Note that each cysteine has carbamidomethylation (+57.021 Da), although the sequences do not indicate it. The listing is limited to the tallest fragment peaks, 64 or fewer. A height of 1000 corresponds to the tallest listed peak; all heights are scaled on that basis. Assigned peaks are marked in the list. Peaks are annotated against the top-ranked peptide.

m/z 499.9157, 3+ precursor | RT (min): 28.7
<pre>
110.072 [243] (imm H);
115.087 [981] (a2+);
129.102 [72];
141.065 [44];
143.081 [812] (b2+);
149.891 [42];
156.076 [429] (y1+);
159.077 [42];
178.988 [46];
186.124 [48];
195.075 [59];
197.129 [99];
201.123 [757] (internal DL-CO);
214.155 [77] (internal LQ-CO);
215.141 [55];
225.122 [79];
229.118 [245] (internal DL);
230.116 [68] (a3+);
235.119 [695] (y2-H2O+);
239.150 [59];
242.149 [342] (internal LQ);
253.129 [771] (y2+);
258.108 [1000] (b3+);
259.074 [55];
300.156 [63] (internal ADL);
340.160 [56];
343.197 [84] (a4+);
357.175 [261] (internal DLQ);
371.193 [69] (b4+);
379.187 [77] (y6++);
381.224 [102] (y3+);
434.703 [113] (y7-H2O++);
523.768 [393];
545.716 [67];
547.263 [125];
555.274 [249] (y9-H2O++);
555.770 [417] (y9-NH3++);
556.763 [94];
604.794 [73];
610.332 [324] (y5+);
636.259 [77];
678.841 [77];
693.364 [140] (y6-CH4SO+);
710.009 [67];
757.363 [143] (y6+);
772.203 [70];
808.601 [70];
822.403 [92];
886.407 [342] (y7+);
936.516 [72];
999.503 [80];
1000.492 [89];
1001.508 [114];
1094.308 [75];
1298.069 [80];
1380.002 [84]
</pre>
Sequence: AADLQLEM[Oxidation]TQKPH - 99%
Formula: C63H104N18O22S
Monoisotopic mass: 1496.7293 Da
Matched intensity: 78%
Cleavages seen: 9 of 12
Source protein: Branched-chain-amino-acid aminotransferase, mitochondrial (BCAT2, O15382)
Location: 34-46
Organism: Homo sapiens
Order not fixed by the main ion series: Q5-L6, T9-Q10

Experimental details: Species of origin: Homo sapiens. Fragmentation was done with HCD.